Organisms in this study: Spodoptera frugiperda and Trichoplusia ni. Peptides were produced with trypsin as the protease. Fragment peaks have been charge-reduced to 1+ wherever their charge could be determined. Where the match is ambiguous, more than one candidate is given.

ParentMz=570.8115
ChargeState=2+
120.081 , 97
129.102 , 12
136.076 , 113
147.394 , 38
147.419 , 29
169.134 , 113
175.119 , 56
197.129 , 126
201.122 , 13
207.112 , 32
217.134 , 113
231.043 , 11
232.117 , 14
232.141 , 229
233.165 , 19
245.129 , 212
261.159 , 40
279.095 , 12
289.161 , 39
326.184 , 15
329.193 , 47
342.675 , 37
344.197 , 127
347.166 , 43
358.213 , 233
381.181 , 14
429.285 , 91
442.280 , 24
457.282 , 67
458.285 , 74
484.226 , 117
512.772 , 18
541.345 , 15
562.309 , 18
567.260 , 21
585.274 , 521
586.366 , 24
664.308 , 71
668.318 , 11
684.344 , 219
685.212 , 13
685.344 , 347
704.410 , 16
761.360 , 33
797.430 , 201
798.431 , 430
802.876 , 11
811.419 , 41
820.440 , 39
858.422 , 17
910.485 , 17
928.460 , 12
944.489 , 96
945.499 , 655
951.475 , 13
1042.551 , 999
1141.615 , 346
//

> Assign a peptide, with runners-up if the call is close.
VPFLVTHDGR, 0.99

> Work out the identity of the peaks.
120.081 imm F; 169.134 a2; 175.119 y1; 197.129 b2; 232.141 y2; 326.184 b3-H2O; 342.675 y6^2; 344.197 b3; 347.166 y3; 358.213 internal PFL; 429.285 a4; 457.282 b4; 484.226 y4; 567.260 y5-H2O; 585.274 y5; 684.344 y6; 797.430 y7; 944.489 y8